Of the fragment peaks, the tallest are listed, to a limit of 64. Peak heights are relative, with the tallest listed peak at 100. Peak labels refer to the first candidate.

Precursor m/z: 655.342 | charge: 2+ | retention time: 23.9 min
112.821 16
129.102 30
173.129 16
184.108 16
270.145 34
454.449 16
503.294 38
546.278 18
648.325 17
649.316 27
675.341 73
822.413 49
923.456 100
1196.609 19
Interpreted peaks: y9 (923.456), y7 (675.341), y8 (822.413), y5 (503.294), b3-H2O (270.145), y11-H2O(2+) (546.278), a2 (173.129)
Sequence: ISSVTFGDIGSAR
Match confidence: fairly confident
Calculated monoisotopic mass: 1308.6674 Da; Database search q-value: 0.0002; Taxon: Eubacterium maltosivorans; Neutral mass: 1308.669 Da; Stretches of unproven order: I1-V4, G7-D8, I9-R13

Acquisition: Source species: Eubacterium maltosivorans. Digestion was done with trypsin. The peptide ions were fragmented by HCD; the mass spectrometer was Orbitrap Exploris 480.